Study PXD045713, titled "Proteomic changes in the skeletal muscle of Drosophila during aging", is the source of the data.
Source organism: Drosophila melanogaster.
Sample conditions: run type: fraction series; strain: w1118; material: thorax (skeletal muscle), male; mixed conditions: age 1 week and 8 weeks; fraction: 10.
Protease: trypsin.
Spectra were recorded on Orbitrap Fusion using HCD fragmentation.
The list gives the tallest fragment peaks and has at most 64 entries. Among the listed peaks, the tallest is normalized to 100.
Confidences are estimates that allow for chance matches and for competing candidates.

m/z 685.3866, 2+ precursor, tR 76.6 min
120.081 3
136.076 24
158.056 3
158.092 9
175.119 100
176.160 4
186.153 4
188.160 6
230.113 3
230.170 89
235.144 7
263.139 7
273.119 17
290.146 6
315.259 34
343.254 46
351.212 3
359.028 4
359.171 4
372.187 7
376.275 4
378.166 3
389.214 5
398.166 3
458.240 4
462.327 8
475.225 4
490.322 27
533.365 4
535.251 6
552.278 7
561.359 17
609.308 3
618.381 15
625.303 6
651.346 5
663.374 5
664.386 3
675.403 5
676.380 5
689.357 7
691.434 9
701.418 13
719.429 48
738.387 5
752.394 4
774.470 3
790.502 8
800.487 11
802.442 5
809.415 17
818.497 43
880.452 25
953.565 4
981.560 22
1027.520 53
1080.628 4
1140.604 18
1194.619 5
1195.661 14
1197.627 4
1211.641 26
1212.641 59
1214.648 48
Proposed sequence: (tmt)-LFAGTVYVDR (near certain, 99%)
Molecular formula: C61[13C]4H101N14[15N]O17 | Precursor error: -1.3 ppm | Explained intensity: 75% | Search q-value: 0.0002 | Stretches of unproven order: none
Peak labels: y(1) = 175.119, cleaved tag = 230.170, y(9) = 1027.520, b(5) = 719.429, b(1) = 343.254, b(6) = 818.497, a(1) = 315.259, b(2) = 490.322, y(8) = 880.452, imm(Y) = 136.076, b(7) = 981.560, y(7) = 809.415, y(2)-NH3 = 273.119, b(3) = 561.359, b(4) = 618.381, b(9) = 1195.661, b(5)-H2O = 701.418, b(6)-H2O = 800.487, a(5) = 691.434, y(1)-NH3 = 158.092, a(6) = 790.502, a(2) = 462.327, y(4) = 552.278, VY internal = 263.139, VY-CO internal = 235.144, y(3)-NH3 = 372.187, y(4)-NH3 = 535.251, y(2) = 290.146, y(5) = 651.346, prec-H2O++ = 676.380, y(3) = 389.214, b(8) = 1080.628, y(6) = 752.394, a(7) = 953.565, a(3) = 533.365, imm(F) = 120.081, YVD internal = 378.166, AGT internal = 230.113